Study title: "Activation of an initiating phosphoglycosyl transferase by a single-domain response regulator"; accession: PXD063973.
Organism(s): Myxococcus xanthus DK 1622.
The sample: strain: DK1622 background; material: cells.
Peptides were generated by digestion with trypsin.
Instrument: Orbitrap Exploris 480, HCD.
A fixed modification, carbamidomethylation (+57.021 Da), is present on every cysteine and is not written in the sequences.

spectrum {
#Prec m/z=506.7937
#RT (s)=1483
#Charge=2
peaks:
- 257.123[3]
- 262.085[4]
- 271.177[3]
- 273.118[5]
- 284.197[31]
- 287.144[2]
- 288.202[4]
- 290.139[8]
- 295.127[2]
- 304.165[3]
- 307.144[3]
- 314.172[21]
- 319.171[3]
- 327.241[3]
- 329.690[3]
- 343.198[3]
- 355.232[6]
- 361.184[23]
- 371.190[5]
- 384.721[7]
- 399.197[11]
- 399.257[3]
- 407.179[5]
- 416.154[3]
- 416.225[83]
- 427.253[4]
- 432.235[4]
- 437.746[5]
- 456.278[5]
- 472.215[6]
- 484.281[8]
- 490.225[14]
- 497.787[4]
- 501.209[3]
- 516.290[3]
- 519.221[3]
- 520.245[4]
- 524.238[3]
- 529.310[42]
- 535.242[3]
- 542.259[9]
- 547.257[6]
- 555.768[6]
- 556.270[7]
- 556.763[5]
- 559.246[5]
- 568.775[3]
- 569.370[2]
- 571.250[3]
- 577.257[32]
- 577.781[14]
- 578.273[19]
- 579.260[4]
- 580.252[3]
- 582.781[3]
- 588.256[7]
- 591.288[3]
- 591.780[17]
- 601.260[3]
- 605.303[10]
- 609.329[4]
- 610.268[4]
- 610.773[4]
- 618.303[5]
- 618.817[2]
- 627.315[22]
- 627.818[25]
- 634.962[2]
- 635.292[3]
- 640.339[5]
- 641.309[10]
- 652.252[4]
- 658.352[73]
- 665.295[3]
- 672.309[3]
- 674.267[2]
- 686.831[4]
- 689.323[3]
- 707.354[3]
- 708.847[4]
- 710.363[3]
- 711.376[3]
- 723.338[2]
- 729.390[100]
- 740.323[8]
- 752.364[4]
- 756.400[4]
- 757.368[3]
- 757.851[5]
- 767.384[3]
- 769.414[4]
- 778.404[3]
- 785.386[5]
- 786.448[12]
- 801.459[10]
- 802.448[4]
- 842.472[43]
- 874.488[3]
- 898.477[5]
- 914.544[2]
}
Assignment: GILAEIPGSR (99%)
Formula: C44H77N13O14 | Bonds covered: 6 of 9 | From protein: Nucleoside triphosphate pyrophosphohydrolase (MXAN_4741, Q1D370) | Observed mass: 1011.573 Da | Peptide ends: one end was not made by the enzyme
Fragment matches:
b3 284.197
internal LAE 314.172
y3 319.171
a4 327.241
b4 355.232
y4-NH3 399.197
y4 416.225
internal ILAE 427.253
b5 484.281
precursor-H2O^2 497.787
y5 529.310
y6-H2O 640.339
y6 658.352
y7-H2O 711.376
y7 729.390
y8 842.472